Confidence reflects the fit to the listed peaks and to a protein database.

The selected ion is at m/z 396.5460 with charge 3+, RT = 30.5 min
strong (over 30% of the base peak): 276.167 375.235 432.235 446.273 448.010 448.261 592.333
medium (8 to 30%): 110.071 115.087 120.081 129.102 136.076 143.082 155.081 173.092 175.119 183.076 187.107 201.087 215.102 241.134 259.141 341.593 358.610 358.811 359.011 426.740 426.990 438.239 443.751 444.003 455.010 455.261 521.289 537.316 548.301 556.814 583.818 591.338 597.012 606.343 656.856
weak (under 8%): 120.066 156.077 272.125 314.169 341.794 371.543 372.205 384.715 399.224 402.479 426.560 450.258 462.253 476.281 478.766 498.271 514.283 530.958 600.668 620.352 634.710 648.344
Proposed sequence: KFDLM[Oxidation]YAKR, good
Elemental formula: C54H86N14O14S
Calculated mass: 1186.6169 Da
Bond coverage: 4 of 8
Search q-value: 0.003
Measured neutral mass: 1186.616 Da
Peak assignments: immonium F (120.081), immonium Y (136.076), y1+ (175.119), b2-NH3+ (259.141), b2+ (276.167), y6++ (399.224), y4+ (537.316), y5-CH4SO+ (620.352)

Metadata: The study covers Escherichia coli and Homo sapiens. The samples were not digested with a protease. Run on Orbitrap Exploris 480, fragmented with HCD.